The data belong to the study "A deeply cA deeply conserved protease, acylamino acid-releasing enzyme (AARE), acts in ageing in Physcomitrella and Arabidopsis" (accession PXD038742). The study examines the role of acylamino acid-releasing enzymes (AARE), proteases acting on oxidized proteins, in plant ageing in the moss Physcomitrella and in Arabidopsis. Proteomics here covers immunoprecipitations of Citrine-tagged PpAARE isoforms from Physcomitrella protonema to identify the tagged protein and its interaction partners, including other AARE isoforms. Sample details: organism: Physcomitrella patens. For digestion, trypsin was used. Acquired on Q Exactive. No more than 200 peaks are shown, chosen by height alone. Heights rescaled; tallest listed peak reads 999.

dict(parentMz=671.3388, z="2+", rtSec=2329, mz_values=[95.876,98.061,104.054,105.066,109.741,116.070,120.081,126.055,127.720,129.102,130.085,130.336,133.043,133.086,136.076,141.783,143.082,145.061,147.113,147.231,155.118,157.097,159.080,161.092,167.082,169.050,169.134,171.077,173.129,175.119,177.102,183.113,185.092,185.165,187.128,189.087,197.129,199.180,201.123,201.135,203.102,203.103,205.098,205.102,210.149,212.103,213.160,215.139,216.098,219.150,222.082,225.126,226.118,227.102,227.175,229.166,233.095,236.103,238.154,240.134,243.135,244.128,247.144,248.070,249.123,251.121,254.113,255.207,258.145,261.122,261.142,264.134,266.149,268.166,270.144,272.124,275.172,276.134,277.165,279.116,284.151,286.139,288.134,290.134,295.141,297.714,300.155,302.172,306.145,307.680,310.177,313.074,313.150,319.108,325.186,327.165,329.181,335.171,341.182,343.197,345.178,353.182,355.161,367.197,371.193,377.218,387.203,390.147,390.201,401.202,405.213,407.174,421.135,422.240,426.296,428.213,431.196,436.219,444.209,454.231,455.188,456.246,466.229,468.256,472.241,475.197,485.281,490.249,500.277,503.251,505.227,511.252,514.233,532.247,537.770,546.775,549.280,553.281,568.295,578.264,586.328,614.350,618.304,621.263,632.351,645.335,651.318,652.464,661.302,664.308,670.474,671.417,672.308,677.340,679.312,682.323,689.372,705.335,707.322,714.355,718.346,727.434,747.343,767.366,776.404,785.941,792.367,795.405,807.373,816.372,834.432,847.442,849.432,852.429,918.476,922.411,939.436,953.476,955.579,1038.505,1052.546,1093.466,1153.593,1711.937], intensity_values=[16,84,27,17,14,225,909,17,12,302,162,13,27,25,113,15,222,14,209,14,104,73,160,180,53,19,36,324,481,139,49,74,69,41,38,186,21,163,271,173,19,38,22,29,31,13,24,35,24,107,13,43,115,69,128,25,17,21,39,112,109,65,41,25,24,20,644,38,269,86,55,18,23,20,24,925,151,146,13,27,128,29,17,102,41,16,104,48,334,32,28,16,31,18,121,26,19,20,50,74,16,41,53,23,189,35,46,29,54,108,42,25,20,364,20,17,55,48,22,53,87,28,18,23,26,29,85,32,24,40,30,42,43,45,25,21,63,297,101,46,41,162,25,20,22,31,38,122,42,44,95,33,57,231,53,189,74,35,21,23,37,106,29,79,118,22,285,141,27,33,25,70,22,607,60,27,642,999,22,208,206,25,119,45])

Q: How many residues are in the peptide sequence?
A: Number of residues: 12.

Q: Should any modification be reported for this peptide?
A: None.

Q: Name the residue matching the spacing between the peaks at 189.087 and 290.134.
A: It works out to 101.047, which fits threonine (T) (residue mass 101.048).

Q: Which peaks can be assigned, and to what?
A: y1 = 147.113 | y2 = 275.172 | y3 = 422.240 | y4 = 553.281 | y5 = 682.323 | y6 = 795.405 | y7 = 852.429 | y8 = 953.476 | y9 = 1052.546 | y10 = 1153.593 | b2 = 189.087 | b3 = 290.134 | b5 = 490.249 | y1-H2O = 129.102 | y1-NH3 = 130.085 | y2-NH3 = 258.145 | y3-NH3 = 405.213 | y5-H2O = 664.308 | y10-H2O^2 = 568.295 | b2-H2O = 171.077 | b3-H2O = 272.124 | b4-H2O = 371.193 | b5-H2O = 472.241 | a2 = 161.092 | internal-TV-CO = 173.129 | internal-TV-H2O = 183.113 | internal-TT-H2O = 185.092 | internal-TV = 201.123 | internal-TT = 203.103 | internal-LE-CO = 215.139 | internal-LE-H2O = 225.126 | internal-LE = 243.135 | internal-MF-CO = 251.121 | internal-FQ = 276.134 | internal-MF = 279.116 | internal-GLE = 300.155 | internal-TTV = 302.172 | internal-TGLE = 401.202 | internal-MFQ = 407.174 | internal-GLEM = 431.196 | immonium M = 104.054 | immonium F = 120.081

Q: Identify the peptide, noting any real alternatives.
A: STTVTGLEMFQK - 0.99
Another precursor seems to contribute: TGFVFDQC(+57.02)TIR, charge 2, m/z 672.32; its peaks: y1 = 175.119 | b3 = 306.145 | y4 = 549.280 | y5 = 677.340 | y6 = 792.367 | y7 = 939.436 | y8 = 1038.505